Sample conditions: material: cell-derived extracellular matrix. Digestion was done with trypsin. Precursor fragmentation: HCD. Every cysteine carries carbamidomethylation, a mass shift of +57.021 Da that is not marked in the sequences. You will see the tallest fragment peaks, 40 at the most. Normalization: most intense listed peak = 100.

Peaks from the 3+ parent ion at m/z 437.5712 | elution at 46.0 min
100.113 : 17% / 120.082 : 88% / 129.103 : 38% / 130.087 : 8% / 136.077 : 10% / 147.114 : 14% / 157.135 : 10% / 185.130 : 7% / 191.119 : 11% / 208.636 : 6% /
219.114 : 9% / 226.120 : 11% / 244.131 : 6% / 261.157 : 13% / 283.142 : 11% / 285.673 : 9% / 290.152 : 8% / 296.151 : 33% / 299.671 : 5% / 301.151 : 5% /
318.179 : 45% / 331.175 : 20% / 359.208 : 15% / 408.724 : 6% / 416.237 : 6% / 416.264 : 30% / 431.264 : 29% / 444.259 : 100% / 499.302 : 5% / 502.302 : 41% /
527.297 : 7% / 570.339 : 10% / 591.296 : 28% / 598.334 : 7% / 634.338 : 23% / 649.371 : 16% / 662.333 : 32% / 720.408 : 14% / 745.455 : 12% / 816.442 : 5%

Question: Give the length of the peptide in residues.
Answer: The peptide is 12 residues long.

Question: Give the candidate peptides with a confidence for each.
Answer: RSSIM[+15.9949]AFAIGNK (prob. 99%)

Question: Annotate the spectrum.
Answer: y1 at 147.114; y2 at 261.157; y3 at 318.179; y4 at 431.264; y5 at 502.302; y6 at 649.371; y7 at 720.408; b3 at 331.175; b4 at 444.259; b5 at 591.296; b5^2 at 296.151; b6 at 662.333; y1-18 at 129.103; y1-17 at 130.087; y2-17 at 244.131; y3-17 at 301.151; b5-64 at 527.297; b6-64 at 598.334; b8-64 at 816.442; a4 at 416.264; a6 at 634.338; prec-64^3 at 416.237; internal AI-28 at 157.135; internal AI at 185.130; internal AF-28 at 191.119; internal AF at 219.114; internal AFA at 290.152; imm. F at 120.082